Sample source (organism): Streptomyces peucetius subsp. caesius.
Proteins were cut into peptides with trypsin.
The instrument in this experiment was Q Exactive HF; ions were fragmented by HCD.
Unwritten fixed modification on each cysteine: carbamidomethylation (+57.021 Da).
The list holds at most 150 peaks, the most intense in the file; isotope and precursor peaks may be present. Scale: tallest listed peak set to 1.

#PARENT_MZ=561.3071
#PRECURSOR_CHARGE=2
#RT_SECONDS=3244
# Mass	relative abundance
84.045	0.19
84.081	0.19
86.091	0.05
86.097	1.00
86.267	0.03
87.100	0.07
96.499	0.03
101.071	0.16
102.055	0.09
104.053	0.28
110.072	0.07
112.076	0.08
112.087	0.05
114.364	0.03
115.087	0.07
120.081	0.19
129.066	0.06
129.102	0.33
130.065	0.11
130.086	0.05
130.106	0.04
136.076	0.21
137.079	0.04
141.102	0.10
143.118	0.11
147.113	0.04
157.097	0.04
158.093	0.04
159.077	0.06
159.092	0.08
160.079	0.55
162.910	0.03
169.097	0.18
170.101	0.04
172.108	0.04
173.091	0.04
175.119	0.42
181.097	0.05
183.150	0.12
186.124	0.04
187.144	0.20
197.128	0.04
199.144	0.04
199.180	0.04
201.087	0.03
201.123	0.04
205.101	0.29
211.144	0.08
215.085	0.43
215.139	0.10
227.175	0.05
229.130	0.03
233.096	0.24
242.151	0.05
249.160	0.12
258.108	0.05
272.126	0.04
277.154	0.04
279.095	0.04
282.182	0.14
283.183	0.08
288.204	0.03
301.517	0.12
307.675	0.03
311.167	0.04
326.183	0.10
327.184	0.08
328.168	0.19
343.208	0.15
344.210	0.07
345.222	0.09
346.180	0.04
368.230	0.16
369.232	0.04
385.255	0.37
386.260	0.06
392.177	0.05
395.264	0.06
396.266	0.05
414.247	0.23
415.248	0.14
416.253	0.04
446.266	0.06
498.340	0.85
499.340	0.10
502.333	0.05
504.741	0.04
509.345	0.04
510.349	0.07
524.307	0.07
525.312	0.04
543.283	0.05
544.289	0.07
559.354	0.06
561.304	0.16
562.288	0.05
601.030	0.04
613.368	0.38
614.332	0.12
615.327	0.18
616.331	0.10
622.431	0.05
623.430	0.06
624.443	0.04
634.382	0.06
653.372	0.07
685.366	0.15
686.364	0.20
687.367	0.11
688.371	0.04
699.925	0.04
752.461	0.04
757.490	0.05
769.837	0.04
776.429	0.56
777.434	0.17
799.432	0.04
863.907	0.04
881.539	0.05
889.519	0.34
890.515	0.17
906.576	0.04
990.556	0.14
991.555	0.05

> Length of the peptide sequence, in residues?
9 residues.

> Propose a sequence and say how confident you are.
MTLYDIPLR, firm

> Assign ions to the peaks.
y1: 175.119
y2: 288.204
y3: 385.255
y4: 498.340
y5: 613.368
y6: 776.429
y7: 889.519
y8: 990.556
b2: 233.096
b3: 346.180
y1-NH3: 158.093
y3-NH3: 368.230
b2-H2O: 215.085
b3-H2O: 328.168
a2: 205.101
prec^2: 561.304
int(IP-CO): 183.150
int(TL-CO): 187.144
int(TL-H2O): 197.128
int(IP): 211.144
int(TL): 215.139
int(LY-CO): 249.160
int(LY): 277.154
L/I immonium: 86.097
M immonium: 104.053
R-NH3 immonium: 112.087
Y immonium: 136.076
L/I immonium M+1: 87.100
Y immonium M+1: 137.079
y3-NH3 M+1: 369.232
y3 M+1: 386.260
y4 M+1: 499.340
y6 M+1: 777.434
y7 M+1: 890.515
y8 M+1: 991.555

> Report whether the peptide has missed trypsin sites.
The peptide contains none.